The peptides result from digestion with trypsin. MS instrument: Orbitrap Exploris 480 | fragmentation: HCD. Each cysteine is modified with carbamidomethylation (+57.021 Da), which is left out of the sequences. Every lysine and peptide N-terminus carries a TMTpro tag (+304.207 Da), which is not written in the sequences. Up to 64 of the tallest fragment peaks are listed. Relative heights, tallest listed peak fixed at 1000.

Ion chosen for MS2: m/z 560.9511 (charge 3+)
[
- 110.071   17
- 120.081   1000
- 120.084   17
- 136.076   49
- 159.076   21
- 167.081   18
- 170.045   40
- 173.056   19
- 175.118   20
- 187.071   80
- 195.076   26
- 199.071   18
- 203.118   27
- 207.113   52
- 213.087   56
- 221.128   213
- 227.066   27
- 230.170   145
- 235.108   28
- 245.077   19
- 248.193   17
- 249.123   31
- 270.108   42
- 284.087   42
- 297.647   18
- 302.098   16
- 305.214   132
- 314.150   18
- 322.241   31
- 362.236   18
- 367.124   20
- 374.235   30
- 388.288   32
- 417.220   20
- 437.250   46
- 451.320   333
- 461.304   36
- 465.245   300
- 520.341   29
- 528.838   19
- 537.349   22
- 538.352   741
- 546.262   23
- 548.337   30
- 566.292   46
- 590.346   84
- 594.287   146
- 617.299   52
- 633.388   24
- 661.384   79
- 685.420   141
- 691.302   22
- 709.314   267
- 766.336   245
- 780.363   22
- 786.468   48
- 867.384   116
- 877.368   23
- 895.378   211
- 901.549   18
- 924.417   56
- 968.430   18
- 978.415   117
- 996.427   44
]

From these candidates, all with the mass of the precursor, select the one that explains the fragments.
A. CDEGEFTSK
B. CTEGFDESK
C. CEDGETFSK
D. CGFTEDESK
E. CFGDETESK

The answer is CEDGETFSK, option C.

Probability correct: 0.99
Peak annotations:
mz,ion
451.320,y1
538.352,y2
685.420,y3
786.468,y4
465.245,b1
594.287,b2
709.314,b3
766.336,b4
895.378,b5
996.427,b6
520.341,y2-H2O
691.302,b3-H2O
877.368,b5-H2O
978.415,b6-H2O
437.250,a1
566.292,a2
867.384,a5
968.430,a6
159.076,int GE-CO
173.056,int DG
187.071,int GE
207.113,int FS-CO
221.128,int TF-CO
227.066,int ED-H2O
235.108,int FS
245.077,int ED
249.123,int TF
284.087,int EDG-H2O
302.098,int EDG
120.081,F immonium
305.214,intact tag